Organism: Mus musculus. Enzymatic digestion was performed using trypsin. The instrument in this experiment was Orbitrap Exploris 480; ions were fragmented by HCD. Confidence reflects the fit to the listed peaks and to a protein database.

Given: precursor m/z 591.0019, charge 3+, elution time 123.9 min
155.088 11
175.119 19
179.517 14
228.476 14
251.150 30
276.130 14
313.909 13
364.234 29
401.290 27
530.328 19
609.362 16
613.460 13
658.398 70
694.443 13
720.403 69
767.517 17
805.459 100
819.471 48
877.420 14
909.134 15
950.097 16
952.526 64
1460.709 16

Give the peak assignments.
y1+ 175.119, b2+ 251.150, b3+ 364.234, y3+ 401.290, y4+ 530.328, b6+ 720.403, y6+ 805.459, b7+ 819.471, y7+ 952.526

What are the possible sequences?
LHLLDQVFFQELLR, probability 99%

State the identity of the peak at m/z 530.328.
m/z 530.328 = y4+; the last 4 residues (ELLR), charge 1+.

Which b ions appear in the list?
b2, b3, b6 and b7.